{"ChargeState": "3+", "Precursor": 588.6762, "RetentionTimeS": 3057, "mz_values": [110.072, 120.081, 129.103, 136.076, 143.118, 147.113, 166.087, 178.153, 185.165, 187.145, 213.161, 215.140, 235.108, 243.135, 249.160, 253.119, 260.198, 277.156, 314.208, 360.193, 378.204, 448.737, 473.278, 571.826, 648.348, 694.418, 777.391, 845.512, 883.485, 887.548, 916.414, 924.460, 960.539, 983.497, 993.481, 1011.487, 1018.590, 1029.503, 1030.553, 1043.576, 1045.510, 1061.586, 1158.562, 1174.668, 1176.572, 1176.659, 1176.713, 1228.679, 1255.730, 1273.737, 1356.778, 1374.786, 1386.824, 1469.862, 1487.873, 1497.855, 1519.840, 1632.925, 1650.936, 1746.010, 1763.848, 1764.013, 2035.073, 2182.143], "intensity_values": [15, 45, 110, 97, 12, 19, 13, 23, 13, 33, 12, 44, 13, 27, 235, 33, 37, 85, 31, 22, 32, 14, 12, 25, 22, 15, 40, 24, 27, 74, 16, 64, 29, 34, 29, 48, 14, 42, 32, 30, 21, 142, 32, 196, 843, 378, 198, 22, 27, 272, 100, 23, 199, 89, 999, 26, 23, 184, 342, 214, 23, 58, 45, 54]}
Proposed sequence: LYTLVITDKEKAEKL - secure, 99%
Mods: none
Elemental formula: C81H138N18O25
Theoretical neutral mass: 1763.0081 Da
Matched intensity: 60%
Bonds covered: 11 of 14
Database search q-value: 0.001
Neutral mass: 1763.007 Da
Order not shown by the fragments: K9-E10, K11-E13
Annotation: imm Y at 136.076, int. LV-CO at 185.165, int. TL-CO at 187.145, int. LV at 213.161, int. TL at 215.140, a2 at 249.160, y2 at 260.198, b2 at 277.156, int. TLV at 314.208, b3-H2O at 360.193, b3 at 378.204, b4-H2O at 473.278, y7 at 845.512, y8 at 960.539, y9-H2O at 1043.576, y9 at 1061.586, y10 at 1174.668, b10 at 1176.659, y11-H2O at 1255.730, y11 at 1273.737, y12 at 1386.824, y13-H2O at 1469.862, y13 at 1487.873, b14 at 1632.925, y14 at 1650.936, precursor at 1764.013
Apparently also in the isolation window: GTMPLRNIFK (2+, m/z 588.83): y1 at 147.113, b8 at 883.485, y7 at 887.548, y8 at 1018.590, b9 at 1030.553

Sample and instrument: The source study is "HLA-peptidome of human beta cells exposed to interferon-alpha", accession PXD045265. Taxonomy: Homo sapiens. Protease digestion: not performed. Mass spectrometer: Q Exactive HF.